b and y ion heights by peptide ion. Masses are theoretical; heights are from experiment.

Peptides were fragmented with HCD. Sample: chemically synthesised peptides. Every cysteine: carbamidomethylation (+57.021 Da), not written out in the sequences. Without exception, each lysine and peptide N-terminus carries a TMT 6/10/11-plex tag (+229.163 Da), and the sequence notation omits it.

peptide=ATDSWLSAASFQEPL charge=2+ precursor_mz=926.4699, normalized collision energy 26
132.1019 4 y1
229.1547 100 y2
358.1973 10 y3
790.3933 6 b5
903.4774 18 b6
990.5094 10 b7
1061.5465 10 b8
1132.5836 26 b9
1219.6156 11 b10
1366.6841 7 b11
1494.7427 7 b12
1623.7853 30 b13

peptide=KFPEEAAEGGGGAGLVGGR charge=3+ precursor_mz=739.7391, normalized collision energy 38
175.1190 12 y1
232.1404 3 y2
289.1619 14 y3
294.2177 18 b1++
367.7519 29 b2++
388.2303 11 y4
416.2783 4 b3++
480.7996 40 b4++
501.3144 4 y5
545.3209 100 b5++
558.3358 16 y6
580.8394 81 b6++
587.4281 15 b1
616.3580 55 b7++
629.3729 7 y7
680.8793 41 b8++
686.3944 9 y8
709.3900 15 b9++
734.4965 7 b2
737.9008 11 b10++
742.3604 1 y17++
743.4158 12 y9
766.4115 7 b11++
794.9222 16 b12++
800.4373 18 y10
815.8947 1 y18++
830.4408 9 b13++
857.4588 59 y11
858.9515 22 b14++
915.4935 3 b15++
960.5919 3 b4
965.0277 1 b16++
986.5014 25 y12
1022.0492 3 b18++
1057.5385 19 y13
1089.6345 4 b5
1128.5756 12 y14
1160.6716 3 b6
1231.7087 2 b7
1257.6182 6 y15
1386.6608 2 y16
1483.7135 7 y17
1630.7820 2 y18

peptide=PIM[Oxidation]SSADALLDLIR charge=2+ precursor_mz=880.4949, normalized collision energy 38
175.1190 64 y1
288.2030 5 y2
401.2871 100 y3
440.3070 40 b2
516.3140 9 y4
587.3424 5 b3
629.3981 7 y5
742.4822 4 y6
813.5193 74 y7
928.5462 5 y8
947.4705 12 b7
999.5833 9 y9
1018.5077 7 b8
1086.6154 14 y10
1131.5917 5 b9
1173.6473 17 y11
1359.7028 7 b11